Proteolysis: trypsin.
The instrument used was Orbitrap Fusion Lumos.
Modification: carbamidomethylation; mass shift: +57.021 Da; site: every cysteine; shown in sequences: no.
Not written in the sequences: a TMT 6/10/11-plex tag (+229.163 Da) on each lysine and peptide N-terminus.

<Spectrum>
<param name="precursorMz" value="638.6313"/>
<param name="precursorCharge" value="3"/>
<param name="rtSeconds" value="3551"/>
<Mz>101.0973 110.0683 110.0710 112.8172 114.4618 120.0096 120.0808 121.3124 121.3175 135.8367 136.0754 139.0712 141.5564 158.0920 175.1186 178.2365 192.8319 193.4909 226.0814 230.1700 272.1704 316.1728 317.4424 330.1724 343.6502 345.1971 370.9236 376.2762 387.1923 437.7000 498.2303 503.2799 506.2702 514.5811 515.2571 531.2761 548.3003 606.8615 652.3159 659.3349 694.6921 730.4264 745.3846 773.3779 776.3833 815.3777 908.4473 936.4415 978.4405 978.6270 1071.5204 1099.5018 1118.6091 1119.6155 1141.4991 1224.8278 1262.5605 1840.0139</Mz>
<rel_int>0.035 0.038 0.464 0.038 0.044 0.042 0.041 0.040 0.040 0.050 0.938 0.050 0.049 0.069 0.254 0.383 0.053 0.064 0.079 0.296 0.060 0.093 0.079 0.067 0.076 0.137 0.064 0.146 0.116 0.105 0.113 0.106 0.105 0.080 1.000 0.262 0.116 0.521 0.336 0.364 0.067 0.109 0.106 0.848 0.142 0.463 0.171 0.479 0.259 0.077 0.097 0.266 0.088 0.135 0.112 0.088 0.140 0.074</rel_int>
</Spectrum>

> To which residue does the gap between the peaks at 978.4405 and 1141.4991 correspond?
They sit 163.0586 apart, and that matches tyrosine (Y) (residue mass 163.0633).

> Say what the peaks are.
175.1186 → y1
515.2571 → y4
652.3159 → y5
815.3777 → y6
978.4405 → y7
1141.4991 → y8
345.1971 → b1
531.2761 → b2
659.3349 → b3
773.3779 → b4
936.4415 → b5
1099.5018 → b6
1262.5605 → b7
158.0920 → y1-NH3
498.2303 → y4-NH3
503.2799 → a2
745.3846 → a4
908.4473 → a5
110.0710 → imm. H
136.0754 → imm. Y
230.1700 → whole tag

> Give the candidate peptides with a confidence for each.
1. DWQNYYYHPQDR - high

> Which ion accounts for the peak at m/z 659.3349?
Ion: b3. m/z: 659.3349. Corresponds to the first 3 residues (DWQ), charge 1+.

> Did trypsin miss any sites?
No missed cleavages.